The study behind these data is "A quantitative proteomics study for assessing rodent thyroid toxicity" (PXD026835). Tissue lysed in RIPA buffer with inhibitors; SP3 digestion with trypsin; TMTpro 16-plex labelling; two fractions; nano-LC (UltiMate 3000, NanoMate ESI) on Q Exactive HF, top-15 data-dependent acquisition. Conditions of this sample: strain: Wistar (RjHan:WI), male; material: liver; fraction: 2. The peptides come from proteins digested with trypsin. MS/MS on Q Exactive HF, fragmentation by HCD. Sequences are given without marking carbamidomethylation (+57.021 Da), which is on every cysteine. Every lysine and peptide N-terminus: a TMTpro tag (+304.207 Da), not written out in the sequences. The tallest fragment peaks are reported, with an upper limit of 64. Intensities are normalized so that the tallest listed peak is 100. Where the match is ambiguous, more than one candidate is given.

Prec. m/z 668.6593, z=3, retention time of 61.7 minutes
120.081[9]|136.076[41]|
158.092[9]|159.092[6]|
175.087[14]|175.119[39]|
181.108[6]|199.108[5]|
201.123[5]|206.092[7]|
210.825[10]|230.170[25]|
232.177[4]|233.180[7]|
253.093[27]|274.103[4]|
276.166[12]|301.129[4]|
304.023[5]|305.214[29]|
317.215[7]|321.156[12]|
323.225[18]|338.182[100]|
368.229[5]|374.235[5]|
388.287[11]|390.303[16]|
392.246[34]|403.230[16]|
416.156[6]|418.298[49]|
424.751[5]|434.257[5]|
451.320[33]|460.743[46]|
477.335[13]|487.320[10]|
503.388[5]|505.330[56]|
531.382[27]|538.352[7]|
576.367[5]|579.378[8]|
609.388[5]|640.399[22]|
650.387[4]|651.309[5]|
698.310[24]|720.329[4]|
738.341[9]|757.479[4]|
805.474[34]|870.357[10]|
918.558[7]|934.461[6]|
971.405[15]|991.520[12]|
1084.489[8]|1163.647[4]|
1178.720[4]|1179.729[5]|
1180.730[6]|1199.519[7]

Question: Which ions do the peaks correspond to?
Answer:
136.076  imm(Y)
158.092  y1-NH3
175.119  y1
253.093  internal HD
274.103  internal TGD
301.129  internal YH
305.214  whole tag
321.156  y2-NH3
338.182  y2
392.246  b1
403.230  b4++
416.156  internal YHD
460.743  b5++
477.335  a2
487.320  b2-H2O
505.330  b2
640.399  a3
650.387  b3-H2O
698.310  y6
870.357  y8
971.405  y9
1084.489  y10
1199.519  y11

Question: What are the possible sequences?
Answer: SLYHDITGDTSGDYR
Certainty: confident, 99%
Lower-ranked matches: none

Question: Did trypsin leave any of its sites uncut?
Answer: No.